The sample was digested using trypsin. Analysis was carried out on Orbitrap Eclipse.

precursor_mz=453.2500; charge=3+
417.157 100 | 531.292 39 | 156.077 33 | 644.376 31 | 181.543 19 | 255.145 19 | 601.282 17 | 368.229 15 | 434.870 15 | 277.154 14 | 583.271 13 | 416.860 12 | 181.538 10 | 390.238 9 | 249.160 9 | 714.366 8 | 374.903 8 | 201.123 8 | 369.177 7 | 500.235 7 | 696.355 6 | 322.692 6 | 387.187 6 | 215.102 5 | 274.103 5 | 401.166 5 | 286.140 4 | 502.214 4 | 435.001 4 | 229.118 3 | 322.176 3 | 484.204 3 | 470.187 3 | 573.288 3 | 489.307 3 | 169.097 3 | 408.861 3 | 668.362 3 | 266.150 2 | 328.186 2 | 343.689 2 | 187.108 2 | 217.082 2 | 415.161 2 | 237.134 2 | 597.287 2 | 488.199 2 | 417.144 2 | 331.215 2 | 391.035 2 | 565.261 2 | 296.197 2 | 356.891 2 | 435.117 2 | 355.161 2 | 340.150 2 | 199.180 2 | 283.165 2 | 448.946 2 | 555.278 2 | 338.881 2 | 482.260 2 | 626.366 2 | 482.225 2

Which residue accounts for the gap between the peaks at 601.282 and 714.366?
The spacing of 113.084 matches leucine or isoleucine (L/I), whose residue mass is 113.084.

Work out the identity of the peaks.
{"156.077": "y1+", "187.108": "a2+", "201.123": "internal DI-CO", "215.102": "b2+", "217.082": "internal DT", "229.118": "internal DI", "237.134": "y2-H2O+", "249.160": "internal IY-CO", "255.145": "y2+", "266.150": "y4++", "274.103": "internal GDT", "277.154": "internal IY", "286.140": "internal DIG", "322.692": "y5++", "328.186": "b3+", "368.229": "y3+", "387.187": "internal IGDT", "390.238": "internal IIY", "401.166": "internal DIGD", "482.225": "b5-H2O+", "489.307": "internal IYLV", "500.235": "b5+", "531.292": "y4+", "573.288": "a6+", "583.271": "b6-H2O+", "601.282": "b6+", "644.376": "y5+", "696.355": "b7-H2O+", "714.366": "b7+"}

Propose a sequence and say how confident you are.
VDIGDTIIYLVH (confidence 0.99)

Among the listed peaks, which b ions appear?
b2, b3, b5, b6 and b7.

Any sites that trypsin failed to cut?
There are none.